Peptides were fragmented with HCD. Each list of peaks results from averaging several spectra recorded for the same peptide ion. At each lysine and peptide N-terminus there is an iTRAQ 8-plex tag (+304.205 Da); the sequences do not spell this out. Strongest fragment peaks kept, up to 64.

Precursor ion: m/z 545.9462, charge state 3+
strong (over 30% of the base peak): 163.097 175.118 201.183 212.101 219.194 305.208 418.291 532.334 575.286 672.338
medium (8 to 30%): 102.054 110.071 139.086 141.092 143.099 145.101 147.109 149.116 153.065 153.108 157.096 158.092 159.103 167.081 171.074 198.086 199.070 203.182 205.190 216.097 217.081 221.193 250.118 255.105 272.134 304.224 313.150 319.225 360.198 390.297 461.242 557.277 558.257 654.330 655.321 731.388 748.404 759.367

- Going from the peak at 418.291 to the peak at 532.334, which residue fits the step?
  A residue mass of 114.043, that of asparagine (N), matches the observed gap of 114.043.

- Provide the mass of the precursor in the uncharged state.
  Neutral mass = 3 × (m/z − 1.00728) = 1634.817 Da.

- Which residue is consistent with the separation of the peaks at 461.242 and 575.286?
  For a gap of 114.044, the match is asparagine (N), with residue mass 114.043.

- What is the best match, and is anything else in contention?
  #1 INTDESPNTANR - 0.99

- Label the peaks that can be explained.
  102.054: E immonium, 158.092: y1-NH3, 175.118: y1, 198.086: int. NT-H2O, 199.070: int. TD-H2O, 212.101: int. PN, 216.097: int. NT, 217.081: int. TD, 272.134: y2-NH3, 305.208: intact tag, 313.150: int. PNT, 360.198: y3, 390.297: a1, 418.291: b1, 461.242: y4, 532.334: b2, 557.277: y5-H2O, 558.257: y5-NH3, 575.286: y5, 654.330: y6-H2O, 655.321: y6-NH3, 672.338: y6, 731.388: b4-NH3, 748.404: b4, 759.367: y7

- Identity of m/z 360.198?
  m/z 360.198 is y3: the last 3 residues (ANR), charge 1+.

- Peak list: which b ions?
  b1, b2 and b4.

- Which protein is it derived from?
  Thioredoxin M4, chloroplastic (At3g15360, Q9SEU6), residues 142 to 153.

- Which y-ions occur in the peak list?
  y1, y3, y4, y5, y6 and y7.